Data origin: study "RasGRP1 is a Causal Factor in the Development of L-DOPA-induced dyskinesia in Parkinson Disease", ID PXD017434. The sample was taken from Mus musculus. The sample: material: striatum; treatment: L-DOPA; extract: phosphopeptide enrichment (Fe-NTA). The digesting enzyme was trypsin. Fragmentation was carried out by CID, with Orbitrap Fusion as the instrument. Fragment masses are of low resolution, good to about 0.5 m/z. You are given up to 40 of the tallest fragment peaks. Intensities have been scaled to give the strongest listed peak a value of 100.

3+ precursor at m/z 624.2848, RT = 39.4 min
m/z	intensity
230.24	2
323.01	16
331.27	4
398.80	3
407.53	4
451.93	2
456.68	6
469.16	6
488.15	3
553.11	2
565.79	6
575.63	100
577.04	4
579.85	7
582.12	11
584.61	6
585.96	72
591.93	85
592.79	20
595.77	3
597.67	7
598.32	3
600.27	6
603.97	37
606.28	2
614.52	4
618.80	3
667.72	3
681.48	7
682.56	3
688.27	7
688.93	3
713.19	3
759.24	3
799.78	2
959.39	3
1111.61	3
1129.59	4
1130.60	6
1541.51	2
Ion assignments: 331.27 (y2 +RR), 323.01 (y5^2 +PTD), 456.68 (y7^2 +ST(+79.97)), 688.27 (b4), 759.24 (b5 +A), 959.39 (b7 +AE), 713.19 (b11^2), 407.53 (y7-H3PO4^2), 1129.59 (b9-H3PO4), 799.78 (b13-H3PO4^2), 591.93 (p-H3PO4^3)
Candidate: (+229.16)-DEVDAAEST(+79.97)PTDRR
ID confidence: 55%
Alternative assignments: (+229.16)-DEVDAAES(+79.97)TPTDRR - 30%
The fragments leave the site open.
Source protein: Band 4.1-like protein 3 (Epb41l3, Q9WV92); Residues: 717-730; Protein's organism: Mus musculus